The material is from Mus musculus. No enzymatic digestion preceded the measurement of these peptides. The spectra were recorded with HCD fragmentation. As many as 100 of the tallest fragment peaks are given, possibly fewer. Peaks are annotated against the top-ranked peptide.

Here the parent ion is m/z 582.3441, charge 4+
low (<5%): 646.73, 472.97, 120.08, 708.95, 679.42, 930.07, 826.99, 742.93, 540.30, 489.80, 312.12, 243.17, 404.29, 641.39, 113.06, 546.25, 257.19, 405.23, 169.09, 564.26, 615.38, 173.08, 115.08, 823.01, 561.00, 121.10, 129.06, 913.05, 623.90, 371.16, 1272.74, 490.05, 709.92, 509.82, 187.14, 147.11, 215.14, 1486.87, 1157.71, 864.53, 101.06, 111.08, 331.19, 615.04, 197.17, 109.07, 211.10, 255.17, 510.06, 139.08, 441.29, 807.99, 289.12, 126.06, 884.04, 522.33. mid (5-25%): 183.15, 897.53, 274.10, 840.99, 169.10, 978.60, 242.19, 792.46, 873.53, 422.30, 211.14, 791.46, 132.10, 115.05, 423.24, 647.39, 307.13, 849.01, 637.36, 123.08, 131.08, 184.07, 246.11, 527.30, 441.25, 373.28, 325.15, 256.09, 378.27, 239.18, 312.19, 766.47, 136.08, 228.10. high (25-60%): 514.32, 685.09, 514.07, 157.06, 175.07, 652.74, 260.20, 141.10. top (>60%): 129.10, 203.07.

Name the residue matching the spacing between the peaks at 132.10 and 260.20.
Gap 128.10: lysine (K), residue mass 128.09.

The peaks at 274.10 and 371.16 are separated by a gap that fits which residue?
Peak-to-peak difference 97.06; matches proline (P), residue mass 97.05.

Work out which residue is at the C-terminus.
L/I, leucine or isoleucine.

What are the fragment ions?
y1	132.10
y2	260.20
y3	373.28
y3^2	187.14
y10^2	623.90
y12^2	708.95
y12^3	472.97
y13^2	766.47
y14^2	823.01
y15^2	873.53
y16^2	930.07
y17^2	978.60
y17^3	652.74
y18^3	685.09
y18^4	514.07
b2	203.07
b3	274.10
b4	371.16
y2-H2O	242.19
y2-NH3	243.17
y15-H2O^2	864.53
b3-H2O	256.09
a2	175.07
a3	246.11
internal-PLT	312.19
internal-PPLTL	522.33
internal-PLTLD	540.30
internal-PPLTLD	637.36
immonium Y	136.08
y18^4 13C	514.32

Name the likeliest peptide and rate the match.
1. SDAPPLTLDGIKDRVLYVLKL (0.99)